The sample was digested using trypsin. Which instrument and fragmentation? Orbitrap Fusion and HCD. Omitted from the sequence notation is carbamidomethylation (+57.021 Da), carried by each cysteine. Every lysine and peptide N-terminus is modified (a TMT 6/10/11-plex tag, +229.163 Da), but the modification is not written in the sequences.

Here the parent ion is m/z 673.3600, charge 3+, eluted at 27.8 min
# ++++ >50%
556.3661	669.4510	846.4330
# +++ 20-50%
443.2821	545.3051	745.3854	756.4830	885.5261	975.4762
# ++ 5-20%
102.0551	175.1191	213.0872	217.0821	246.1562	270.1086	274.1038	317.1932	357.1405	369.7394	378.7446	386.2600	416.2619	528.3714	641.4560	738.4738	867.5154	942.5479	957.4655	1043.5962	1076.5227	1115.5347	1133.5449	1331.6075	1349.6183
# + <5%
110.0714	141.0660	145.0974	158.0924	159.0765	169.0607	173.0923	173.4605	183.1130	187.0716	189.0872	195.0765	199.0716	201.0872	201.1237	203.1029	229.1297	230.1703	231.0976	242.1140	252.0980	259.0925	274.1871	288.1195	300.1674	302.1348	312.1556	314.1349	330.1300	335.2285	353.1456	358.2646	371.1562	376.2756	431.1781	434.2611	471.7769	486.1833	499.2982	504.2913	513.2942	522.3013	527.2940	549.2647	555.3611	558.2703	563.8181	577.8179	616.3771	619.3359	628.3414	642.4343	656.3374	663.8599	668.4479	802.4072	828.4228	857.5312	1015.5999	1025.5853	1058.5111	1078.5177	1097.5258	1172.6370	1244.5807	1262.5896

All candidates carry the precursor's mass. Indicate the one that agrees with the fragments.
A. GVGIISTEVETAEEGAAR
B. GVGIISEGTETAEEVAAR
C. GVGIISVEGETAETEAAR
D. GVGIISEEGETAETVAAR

Answer: B
Per candidate, the matched b and y ions number 11 for A, 21 for B, 10 for C and 13 for D.

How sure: confident, 99%
Peak labels: immonium E = 102.06; int. GT-H2O = 141.07; int. TA-CO = 145.10; y1-NH3+ = 158.09; int. GT = 159.08; int. EG-H2O = 169.06; int. TA = 173.09; y1+ = 175.12; int. IS-H2O = 183.11; int. EG = 187.07; int. SE-CO = 189.09; int. SE-H2O = 199.07; int. AE = 201.09; int. IS = 201.12; int. TE-CO = 203.10; int. TE-H2O = 213.09; int. SE = 217.08; y2-NH3+ = 229.13; intact tag = 230.17; int. TE = 231.10; y2+ = 246.16; int. EE = 259.09; int. EGT-H2O = 270.11; int. SEG = 274.10; int. EGT = 288.12; y3-NH3+ = 300.17; int. ETA = 302.13; y3+ = 317.19; int. AEE = 330.13; a2+ = 358.26; b2+ = 386.26; y4+ = 416.26; int. ETAE = 431.18; b3+ = 443.28; y5-H2O+ = 527.29; a4+ = 528.37; y5+ = 545.31; b4+ = 556.37; y11-H2O++ = 558.27; a5+ = 641.46; y6-H2O+ = 656.34; b5+ = 669.45; b6-H2O+ = 738.47; y7+ = 745.39; b6+ = 756.48; y8-H2O+ = 828.42; y8+ = 846.43; a7+ = 857.53; b7-H2O+ = 867.52; b7+ = 885.53; b8+ = 942.55; y9-H2O+ = 957.47; y9+ = 975.48; a9+ = 1015.60; b9-H2O+ = 1025.59; b9+ = 1043.60; y10-H2O+ = 1058.51; y10+ = 1076.52; y11-H2O+ = 1115.53; y11+ = 1133.54; b10+ = 1172.64; y12-H2O+ = 1244.58; y12+ = 1262.59; y13-H2O+ = 1331.61; y13+ = 1349.62